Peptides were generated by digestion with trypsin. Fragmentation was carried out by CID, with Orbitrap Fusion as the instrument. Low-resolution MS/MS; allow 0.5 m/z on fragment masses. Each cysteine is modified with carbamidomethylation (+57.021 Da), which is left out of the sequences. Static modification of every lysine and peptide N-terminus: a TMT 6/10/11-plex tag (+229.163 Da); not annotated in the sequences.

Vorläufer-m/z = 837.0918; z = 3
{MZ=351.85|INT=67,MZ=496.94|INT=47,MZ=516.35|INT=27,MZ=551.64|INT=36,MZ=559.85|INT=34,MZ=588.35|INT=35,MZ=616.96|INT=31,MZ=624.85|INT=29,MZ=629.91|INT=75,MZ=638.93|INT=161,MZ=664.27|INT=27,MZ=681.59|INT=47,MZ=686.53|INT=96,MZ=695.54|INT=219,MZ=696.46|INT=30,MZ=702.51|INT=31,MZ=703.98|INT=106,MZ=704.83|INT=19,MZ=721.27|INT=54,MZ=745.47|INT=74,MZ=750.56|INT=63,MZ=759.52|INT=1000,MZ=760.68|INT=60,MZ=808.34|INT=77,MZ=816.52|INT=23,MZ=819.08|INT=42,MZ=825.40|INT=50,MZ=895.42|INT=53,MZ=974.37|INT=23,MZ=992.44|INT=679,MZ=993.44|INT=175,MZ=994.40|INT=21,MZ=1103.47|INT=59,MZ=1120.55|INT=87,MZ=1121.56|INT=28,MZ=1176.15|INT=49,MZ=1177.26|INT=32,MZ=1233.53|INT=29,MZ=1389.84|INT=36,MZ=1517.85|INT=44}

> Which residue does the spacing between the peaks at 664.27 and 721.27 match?
Difference 57.00, in line with glycine (G) (residue mass 57.02).

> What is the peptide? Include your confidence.
* KDGSGGASGTLQPSSGGGSSNSR 99%

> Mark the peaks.
664.27 -> y7 | 721.27 -> y8 +G | 808.34 -> y9 +S | 895.42 -> y10 +S | 992.44 -> y11 +P | 496.94 -> y11(2+) | 1120.55 -> y12 +Q | 1233.53 -> y13 +L | 702.51 -> b2 +KD | 351.85 -> b2(2+) | 516.35 -> b7(2+) | 559.85 -> b8(2+) +S | 588.35 -> b9(2+) +G | 638.93 -> b10(2+) +T | 1389.84 -> b11 +L | 695.54 -> b11(2+) | 1517.85 -> b12 +Q | 1103.47 -> y12-NH3 | 686.53 -> b11-H2O(2+) | 750.56 -> b12-H2O(2+) | 759.52 -> b3 or b12(2+) | 993.44 -> y11 isotope | 1121.56 -> y12 isotope

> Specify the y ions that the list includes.
y7, y8, y9, y10, y11, y12 and y13.